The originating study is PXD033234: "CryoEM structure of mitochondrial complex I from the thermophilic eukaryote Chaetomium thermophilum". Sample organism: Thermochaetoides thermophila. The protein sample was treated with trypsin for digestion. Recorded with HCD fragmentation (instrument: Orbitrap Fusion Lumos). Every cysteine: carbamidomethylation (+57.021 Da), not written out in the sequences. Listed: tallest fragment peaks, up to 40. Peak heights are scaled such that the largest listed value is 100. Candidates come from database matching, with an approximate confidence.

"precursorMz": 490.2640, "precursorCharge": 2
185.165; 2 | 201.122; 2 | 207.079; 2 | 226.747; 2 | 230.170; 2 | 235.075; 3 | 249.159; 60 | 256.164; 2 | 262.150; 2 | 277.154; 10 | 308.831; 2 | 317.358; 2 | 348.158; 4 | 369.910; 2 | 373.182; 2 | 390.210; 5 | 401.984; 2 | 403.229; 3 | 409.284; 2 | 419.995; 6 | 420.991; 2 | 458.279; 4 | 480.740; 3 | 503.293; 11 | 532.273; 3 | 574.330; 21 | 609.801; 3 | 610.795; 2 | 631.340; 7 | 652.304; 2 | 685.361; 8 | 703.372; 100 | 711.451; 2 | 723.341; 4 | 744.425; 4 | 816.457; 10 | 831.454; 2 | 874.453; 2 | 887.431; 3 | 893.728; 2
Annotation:
ion	m/z
y2+ +SR	262.150
y3+ +Q	390.210
y4+ +L	503.293
y5+ +A	574.330
y6+ +E	703.372
y7+ +I	816.457
b2+ +YI	277.154
y3-NH3+	373.182
y6-H2O+	685.361
a2+	249.159
Call: YIEALQSR
Probability correct: 0.99
Lower-ranked matches: none close
Elemental formula: C43H70N12O14 | Calculated monoisotopic mass: 978.5134 Da | Bond coverage: 6 of 7 | Source protein: glycogenin glucosyltransferase (CTHT_0028360, G0S7J4) | Species: Chaetomium thermophilum